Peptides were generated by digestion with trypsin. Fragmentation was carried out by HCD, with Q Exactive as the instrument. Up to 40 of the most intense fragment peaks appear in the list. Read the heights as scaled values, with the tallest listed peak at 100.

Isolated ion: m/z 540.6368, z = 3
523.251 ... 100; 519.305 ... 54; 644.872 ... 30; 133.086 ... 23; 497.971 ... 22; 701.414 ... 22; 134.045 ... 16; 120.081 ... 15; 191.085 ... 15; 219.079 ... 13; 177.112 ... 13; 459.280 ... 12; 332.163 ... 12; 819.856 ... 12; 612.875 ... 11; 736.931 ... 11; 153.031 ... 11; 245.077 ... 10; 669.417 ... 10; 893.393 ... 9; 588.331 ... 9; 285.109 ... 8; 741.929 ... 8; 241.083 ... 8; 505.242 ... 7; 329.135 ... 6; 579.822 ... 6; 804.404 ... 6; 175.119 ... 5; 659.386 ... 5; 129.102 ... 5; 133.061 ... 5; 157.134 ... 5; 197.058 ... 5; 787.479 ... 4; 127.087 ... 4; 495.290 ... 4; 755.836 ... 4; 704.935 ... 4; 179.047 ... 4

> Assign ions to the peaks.
precursor-CH4SO 3+: 519.305
y10 2+: 644.872
y11 2+: 701.414
a2: 191.085
b2: 219.079
b3: 332.163
y10-CH4SO 2+: 612.875
y12 2+: 736.931
y11-CH4SO 2+: 669.417
y9 2+: 588.331
y9-NH3 2+: 579.822
y1: 175.119
y5: 659.386
y6: 787.479
y12-CH4SO 2+: 704.935

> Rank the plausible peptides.
M(ox)AILQIM(ox)KELNKR (99%)

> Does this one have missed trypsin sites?
The count is 2, after K8 and K12.

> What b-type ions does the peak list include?
b2 and b3.

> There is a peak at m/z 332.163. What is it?
The signal at m/z 332.163 corresponds to b3, namely the first 3 residues (MAI), charge 1+.